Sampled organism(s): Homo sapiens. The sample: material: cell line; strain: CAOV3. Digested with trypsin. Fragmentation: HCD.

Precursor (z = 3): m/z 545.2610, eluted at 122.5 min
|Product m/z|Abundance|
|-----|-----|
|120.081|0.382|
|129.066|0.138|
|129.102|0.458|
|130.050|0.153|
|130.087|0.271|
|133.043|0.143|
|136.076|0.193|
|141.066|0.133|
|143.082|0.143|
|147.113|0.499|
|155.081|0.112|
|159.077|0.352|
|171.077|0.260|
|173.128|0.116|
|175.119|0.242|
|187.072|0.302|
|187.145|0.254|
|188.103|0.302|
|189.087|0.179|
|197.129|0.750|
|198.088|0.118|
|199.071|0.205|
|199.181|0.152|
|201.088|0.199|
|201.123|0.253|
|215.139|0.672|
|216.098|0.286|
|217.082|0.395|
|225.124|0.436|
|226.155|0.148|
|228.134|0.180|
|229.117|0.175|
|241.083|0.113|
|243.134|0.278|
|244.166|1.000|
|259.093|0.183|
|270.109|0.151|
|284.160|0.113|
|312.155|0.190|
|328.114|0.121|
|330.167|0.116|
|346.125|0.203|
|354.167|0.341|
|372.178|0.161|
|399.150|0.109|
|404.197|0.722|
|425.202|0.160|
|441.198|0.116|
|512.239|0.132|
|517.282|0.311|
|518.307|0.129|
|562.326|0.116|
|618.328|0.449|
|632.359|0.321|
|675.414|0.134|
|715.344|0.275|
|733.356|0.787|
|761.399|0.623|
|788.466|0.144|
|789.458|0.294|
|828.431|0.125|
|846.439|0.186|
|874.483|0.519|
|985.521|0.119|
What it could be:
#1 ELEASEELDTIC[Carbamidomethyl]PK [0.99]
Modified residues: carbamidomethylation on C12 | Explained intensity: 47% | Protein match: Glutaredoxin-3 (GLRX3, O76003) | Residues: 218-231 | Taxon: Homo sapiens
Fragment ions:
- 147.113: y1
- 244.166: y2
- 404.197: y3
- 517.282: y4
- 618.328: y5
- 733.356: y6
- 846.439: y7
- 243.134: b2
- 372.178: b3
- 129.102: y1-H2O
- 130.087: y1-NH3
- 226.155: y2-H2O
- 715.344: y6-H2O
- 828.431: y7-H2O
- 225.124: b2-H2O
- 354.167: b3-H2O
- 425.202: b4-H2O
- 512.239: b5-H2O
- 215.139: a2
- 312.155: int LDT-H2O
- 328.114: int SEE-H2O
- 330.167: int LDT
- 346.125: int SEE
- 133.043: Imm-C(cam)